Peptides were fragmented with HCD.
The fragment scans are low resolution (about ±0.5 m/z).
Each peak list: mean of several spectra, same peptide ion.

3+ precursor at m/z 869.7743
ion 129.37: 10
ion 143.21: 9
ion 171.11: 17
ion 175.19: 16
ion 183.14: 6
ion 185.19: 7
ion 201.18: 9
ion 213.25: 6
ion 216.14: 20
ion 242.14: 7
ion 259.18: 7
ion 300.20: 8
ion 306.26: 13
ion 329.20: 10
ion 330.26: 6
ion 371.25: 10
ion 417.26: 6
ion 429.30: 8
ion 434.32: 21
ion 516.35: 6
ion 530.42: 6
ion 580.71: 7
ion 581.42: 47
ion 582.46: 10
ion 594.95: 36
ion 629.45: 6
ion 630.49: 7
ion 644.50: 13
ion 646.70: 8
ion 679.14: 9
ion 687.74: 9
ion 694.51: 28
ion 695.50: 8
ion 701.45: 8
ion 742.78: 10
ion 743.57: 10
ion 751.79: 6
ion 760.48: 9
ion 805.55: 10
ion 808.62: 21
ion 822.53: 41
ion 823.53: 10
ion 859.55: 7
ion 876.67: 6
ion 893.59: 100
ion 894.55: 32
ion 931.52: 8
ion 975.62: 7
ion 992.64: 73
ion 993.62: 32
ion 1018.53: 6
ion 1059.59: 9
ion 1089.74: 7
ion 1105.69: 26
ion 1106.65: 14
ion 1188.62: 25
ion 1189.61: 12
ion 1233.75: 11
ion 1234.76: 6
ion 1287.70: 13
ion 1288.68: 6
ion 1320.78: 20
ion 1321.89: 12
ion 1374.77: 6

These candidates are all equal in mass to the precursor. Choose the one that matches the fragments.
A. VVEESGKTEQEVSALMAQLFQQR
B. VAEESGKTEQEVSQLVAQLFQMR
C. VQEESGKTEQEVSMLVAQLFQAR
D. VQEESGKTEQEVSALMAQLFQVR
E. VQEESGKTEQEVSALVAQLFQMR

B, that is, VAEESGKTEQEVSQLVAQLFQMR.

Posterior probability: 99%
Fragment ions: 893.59 [y7+], 992.64 [y8+], 581.42 [y4+], 822.53 [y6+], 594.95 [b11++], 894.55 [y7+ M+1], 993.62 [y8+ M+1], 694.51 [y5+], 1105.69 [y9+], 1188.62 [b11+], 808.62 [b15++], 434.32 [y3+], 1320.78 [y11+], 171.11 [b2+], 175.19 [y1+], 1106.65 [y9+ M+1], 1287.70 [b12+], 644.50 [b12++], 306.26 [y2+], 1189.61 [b11+ M+1], 1321.89 [y11+ M+1], 1233.75 [y10+], 805.55 [y6-NH3+], 582.46 [y4+ M+1], 823.53 [y6+ M+1], 1059.59 [b10+], 687.74 [b13++], 143.21 [a2+], 679.14 [b13-H2O++ or y17+++], 429.30 [b4+], 701.45 [b7+], 300.20 [b3+], 695.50 [y5+ M+1], 931.52 [b9+], 975.62 [y8-NH3+], 530.42 [b10++], 417.26 [y3-NH3+], 1234.76 [y10+ M+1], 1288.68 [b12+ M+1], 1374.77 [b13+], 516.35 [b5+]